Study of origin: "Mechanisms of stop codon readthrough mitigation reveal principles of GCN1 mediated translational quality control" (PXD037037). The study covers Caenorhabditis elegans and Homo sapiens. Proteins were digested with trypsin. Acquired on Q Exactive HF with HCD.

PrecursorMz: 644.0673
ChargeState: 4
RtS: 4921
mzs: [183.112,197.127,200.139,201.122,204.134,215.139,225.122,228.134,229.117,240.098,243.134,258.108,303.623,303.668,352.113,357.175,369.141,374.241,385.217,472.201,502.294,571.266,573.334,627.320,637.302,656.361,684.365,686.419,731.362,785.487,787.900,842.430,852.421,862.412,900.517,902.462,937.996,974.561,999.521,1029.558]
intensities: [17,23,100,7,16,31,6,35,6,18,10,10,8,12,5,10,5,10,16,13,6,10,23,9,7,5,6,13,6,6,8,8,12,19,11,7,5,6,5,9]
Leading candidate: EIEQEAAVELSQLRDPQHDLD[Dehydrated]R (long shot)
Measured neutral mass: 2572.240 Da
Assignments: a2 at 215.139, b2-H2O at 225.122, b2 at 243.134, y3 at 385.217, y5 at 637.302, y12 2+ at 731.362, y13 2+ at 787.900, y14 2+ at 852.421, y7 at 862.412